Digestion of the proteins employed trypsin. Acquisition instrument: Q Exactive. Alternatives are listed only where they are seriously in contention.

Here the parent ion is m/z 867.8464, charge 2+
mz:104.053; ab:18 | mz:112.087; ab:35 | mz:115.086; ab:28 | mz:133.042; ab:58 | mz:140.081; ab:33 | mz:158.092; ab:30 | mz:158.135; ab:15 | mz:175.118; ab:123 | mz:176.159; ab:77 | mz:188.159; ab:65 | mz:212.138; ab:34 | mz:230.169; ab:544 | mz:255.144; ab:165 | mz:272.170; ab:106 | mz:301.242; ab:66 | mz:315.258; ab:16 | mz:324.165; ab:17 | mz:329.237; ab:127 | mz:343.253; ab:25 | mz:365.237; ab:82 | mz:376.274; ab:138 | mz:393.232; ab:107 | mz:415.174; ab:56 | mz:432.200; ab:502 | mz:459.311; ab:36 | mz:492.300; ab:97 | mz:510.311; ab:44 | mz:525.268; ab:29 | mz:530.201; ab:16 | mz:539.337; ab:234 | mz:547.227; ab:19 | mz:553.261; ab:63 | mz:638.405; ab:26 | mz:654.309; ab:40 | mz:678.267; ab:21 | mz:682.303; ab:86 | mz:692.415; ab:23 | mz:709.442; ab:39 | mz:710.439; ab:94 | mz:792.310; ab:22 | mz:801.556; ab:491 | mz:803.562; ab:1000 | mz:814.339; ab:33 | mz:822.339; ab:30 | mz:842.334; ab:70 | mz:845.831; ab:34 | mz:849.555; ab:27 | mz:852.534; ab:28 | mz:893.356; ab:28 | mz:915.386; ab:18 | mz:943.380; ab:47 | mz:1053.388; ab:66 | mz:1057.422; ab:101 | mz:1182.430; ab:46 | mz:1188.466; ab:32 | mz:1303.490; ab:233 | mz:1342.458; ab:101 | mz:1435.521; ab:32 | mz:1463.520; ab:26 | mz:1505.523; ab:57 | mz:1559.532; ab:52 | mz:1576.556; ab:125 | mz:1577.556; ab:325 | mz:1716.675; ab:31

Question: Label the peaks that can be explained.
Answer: 175.118 -> y1 +R | 272.170 -> y2 +P | 432.200 -> y3 +C[+57.0215] | 547.227 -> y4 +D | 678.267 -> y5 +M | 792.310 -> y6 +N | 893.356 -> y7 +T | 1053.388 -> y8 +C[+57.0215] | 1182.430 -> y9 +E | 1342.458 -> y10 +C[+57.0215] | 393.232 -> b1 +[+229.1629]-Y | 553.261 -> b2 +C[+57.0215] | 682.303 -> b3 +E | 842.334 -> b4 +C[+57.0215] | 943.380 -> b5 +T | 1057.422 -> b6 +N | 1188.466 -> b7 +M | 1303.490 -> b8 +D | 1463.520 -> b9 +C[+57.0215] | 158.092 -> y1-17 | 255.144 -> y2-17 | 415.174 -> y3-17 | 530.201 -> y4-17 | 365.237 -> a1 | 525.268 -> a2 | 654.309 -> a3 | 814.339 -> a4 | 915.386 -> a5 | 1435.521 -> a9 | 104.053 -> immonium M | 112.087 -> immonium R-17 | 133.042 -> immonium C(cam) | 230.169 -> cleaved tag

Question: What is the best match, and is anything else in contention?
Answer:
  [+229.1629]-YC[+57.0215]EC[+57.0215]TNMDC[+57.0215]PR | 99%

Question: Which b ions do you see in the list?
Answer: b1, b2, b3, b4, b5, b6, b7, b8 and b9.

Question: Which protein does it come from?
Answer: Integrin beta (NEMVEDRAFT_v1g80868, A7RGD5), residues 527 to 537.

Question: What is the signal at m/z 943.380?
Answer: At m/z 943.380 the ion is b5, which denotes the first 5 residues (YCECT), charge 1+.